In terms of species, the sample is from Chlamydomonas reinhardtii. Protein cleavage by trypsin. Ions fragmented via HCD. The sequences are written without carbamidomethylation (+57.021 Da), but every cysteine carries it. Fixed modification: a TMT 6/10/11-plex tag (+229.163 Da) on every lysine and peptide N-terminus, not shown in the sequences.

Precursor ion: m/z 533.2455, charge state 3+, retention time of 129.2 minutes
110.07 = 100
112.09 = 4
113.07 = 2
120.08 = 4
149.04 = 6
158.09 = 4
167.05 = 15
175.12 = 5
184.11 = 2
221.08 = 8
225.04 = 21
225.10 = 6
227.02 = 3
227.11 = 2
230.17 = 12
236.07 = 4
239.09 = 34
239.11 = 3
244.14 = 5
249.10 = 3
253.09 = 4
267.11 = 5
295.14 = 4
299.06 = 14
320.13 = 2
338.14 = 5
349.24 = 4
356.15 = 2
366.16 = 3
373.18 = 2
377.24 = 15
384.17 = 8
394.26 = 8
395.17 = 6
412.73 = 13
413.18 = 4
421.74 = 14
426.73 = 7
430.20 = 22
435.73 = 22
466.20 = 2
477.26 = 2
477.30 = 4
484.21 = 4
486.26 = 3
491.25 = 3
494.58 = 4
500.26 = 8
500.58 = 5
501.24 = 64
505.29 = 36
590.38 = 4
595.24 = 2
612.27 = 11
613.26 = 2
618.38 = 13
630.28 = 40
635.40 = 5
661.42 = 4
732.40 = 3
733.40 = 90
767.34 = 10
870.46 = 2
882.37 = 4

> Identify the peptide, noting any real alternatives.
FQLDHEAGES[+79.9663]R
Confidence: firm

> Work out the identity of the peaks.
{"110.07": "imm H", "112.09": "imm R-NH3", "120.08": "imm F", "158.09": "y1-NH3", "175.12": "y1", "225.10": "internal DH-CO", "230.17": "tag ion", "239.11": "internal HE-CO", "244.14": "y2-H3PO4", "249.10": "internal HE-H2O", "253.09": "internal DH", "267.11": "internal HE", "320.13": "internal HEA-H2O", "338.14": "internal HEA", "349.24": "a1", "373.18": "y3-H3PO4", "377.24": "b1", "384.17": "y7-H3PO4++", "395.17": "internal HEAG", "426.73": "b5-H2O++", "430.20": "y4-H3PO4", "435.73": "b5++", "477.30": "a2", "491.25": "b6-H2O++", "500.26": "b6++", "500.58": "p-H3PO4+++", "501.24": "y5-H3PO4", "505.29": "b2", "590.38": "a3", "618.38": "b3", "630.28": "y6-H3PO4", "733.40": "b4", "767.34": "y7-H3PO4", "870.46": "b5", "882.37": "y8-H3PO4"}

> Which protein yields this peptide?
Uncharacterized protein (CHLRE_12g517050v5, A8J6A9), residues 82 to 92.